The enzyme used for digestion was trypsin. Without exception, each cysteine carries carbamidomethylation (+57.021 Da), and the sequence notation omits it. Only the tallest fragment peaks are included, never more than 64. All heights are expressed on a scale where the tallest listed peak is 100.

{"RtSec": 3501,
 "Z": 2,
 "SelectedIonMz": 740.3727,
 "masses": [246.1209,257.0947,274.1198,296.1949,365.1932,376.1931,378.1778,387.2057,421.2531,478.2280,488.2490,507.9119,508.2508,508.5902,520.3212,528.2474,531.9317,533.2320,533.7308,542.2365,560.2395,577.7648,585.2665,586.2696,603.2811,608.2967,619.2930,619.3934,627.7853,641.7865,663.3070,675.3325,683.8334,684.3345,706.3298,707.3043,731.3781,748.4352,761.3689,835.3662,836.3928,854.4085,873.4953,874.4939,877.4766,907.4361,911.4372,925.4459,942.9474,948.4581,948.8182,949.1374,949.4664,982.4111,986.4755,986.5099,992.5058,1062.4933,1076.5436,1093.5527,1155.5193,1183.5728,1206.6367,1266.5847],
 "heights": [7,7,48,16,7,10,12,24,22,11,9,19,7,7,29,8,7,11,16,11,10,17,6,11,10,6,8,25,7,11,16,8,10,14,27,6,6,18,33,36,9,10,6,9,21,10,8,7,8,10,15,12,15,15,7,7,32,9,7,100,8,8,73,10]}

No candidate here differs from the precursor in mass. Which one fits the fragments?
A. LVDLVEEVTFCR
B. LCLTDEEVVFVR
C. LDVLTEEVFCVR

Selected: B, LCLTDEEVVFVR. b and y ions with a match: 1 for A, 13 for B and 1 for C.

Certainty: very strong
Labelled peaks: {"274.1198": "b2", "387.2057": "b3", "421.2531": "y3", "488.2490": "b4", "520.3212": "y4", "585.2665": "b5-H2O", "603.2811": "b5", "619.3934": "y5", "675.3325": "y11-NH3++", "683.8334": "y11++", "684.3345": "y11++ M+1", "731.3781": "parent-H2O++", "748.4352": "y6", "877.4766": "y7", "992.5058": "y8", "1093.5527": "y9", "1206.6367": "y10"}